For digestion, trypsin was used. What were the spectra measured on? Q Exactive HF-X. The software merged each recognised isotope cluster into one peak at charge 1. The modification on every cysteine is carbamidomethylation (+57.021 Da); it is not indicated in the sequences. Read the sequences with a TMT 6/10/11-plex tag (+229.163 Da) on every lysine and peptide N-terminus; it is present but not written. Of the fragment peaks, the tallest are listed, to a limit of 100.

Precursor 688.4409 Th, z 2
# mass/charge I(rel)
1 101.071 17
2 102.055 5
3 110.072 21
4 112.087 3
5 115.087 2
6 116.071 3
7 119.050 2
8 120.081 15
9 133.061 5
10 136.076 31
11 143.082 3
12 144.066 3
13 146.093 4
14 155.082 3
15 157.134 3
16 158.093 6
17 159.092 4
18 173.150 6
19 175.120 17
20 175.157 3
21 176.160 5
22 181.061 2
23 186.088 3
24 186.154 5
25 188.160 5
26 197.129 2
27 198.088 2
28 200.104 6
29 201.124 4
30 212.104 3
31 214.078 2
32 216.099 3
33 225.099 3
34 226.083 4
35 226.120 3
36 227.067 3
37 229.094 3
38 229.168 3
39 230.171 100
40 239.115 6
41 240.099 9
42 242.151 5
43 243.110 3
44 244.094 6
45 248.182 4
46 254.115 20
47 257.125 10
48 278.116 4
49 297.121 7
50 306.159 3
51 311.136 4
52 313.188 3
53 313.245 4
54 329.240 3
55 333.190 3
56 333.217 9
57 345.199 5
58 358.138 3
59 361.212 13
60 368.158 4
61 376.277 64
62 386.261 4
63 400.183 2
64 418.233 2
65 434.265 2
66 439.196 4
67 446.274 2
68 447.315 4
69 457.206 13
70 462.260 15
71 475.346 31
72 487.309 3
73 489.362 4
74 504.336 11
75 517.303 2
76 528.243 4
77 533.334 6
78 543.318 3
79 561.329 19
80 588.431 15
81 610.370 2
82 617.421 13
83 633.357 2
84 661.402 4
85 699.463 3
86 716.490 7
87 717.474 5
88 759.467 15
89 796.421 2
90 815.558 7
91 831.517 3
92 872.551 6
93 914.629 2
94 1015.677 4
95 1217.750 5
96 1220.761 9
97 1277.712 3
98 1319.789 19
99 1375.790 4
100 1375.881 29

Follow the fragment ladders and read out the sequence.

For the precursor at m/z 688.4409 in charge state 2+, the neutral mass is 1374.867 Da.

y series (read from the C-terminus; start 19.018, water plus a proton):
y1 376.277: +357.259 = K(+229.16)
y2 504.336: +128.059 = Q
y3 617.421: +113.085 = L/I
y4 716.490: +99.069 = V
y5 815.558: +99.068 = V
y6 914.629: +99.071 = V
y7 1015.677: +101.048 = T
From the final y ion to the full peptide (MH+): 360.20 = M with the terminal +229.16

For the b series, read from the N-terminus and start from a proton (1.007):
b1 361.212: +360.205 = M with the terminal +229.16
b2 462.260: +101.048 = T
b3 561.329: +99.069 = V
b5 759.467: +198.138 = a gap consistent with V + V
b6 872.551: +113.084 = L/I
Going from the last b ion to the whole peptide (MH+ minus water): 485.31 = a gap that could be K(+229.16) + Q

Match = MTVVVLQK, mass (calc.) = 1374.867 Da. These steps cannot tell L from I.

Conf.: 0.99
Ion assignments:
230.171  whole tag
376.277  y1
1375.881  p
561.329  b3
101.071  imm Q
462.260  b2
759.467  b5
361.212  b1
617.421  y3
504.336  y2
333.217  a1
716.490  y4
815.558  y5
533.334  a3
872.551  b6
1015.677  y7
543.318  b3-H2O
699.463  y4-NH3
487.309  y2-NH3
434.265  a2
914.629  y6